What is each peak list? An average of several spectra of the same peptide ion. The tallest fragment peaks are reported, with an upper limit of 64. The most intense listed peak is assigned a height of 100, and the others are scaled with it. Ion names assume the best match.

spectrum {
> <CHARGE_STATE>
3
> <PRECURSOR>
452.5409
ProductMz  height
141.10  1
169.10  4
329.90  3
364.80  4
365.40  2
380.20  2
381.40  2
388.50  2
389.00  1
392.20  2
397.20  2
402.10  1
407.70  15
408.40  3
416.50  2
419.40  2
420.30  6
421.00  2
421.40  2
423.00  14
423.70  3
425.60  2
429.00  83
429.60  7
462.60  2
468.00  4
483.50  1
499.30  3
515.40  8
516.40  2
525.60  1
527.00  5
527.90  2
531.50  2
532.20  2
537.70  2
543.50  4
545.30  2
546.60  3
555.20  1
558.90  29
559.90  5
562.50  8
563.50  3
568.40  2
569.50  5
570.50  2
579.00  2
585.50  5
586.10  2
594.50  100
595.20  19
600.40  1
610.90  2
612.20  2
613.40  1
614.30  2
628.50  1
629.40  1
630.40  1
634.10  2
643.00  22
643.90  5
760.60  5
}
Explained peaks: 169.10 -> b2, 423.00 -> y11-H2O+++, 429.00 -> y11+++ or y6++, 499.30 -> b6, 515.40 -> y8++, 558.90 -> y9++, 594.50 -> y10++, 643.00 -> y11++
Peptide call: APASGDEMM[+15.9949]RFK [possible]; else APASGDEM[+15.9949]MRFK [possible]
Protein: Fimbrin (fim1, O59945) | Protein positions: 437-448 | Taxon: Schizosaccharomyces pombe

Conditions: The sample under study is from Schizosaccharomyces pombe. The experiment used CID for fragmentation. Fragment m/z values are accurate only to about 0.5.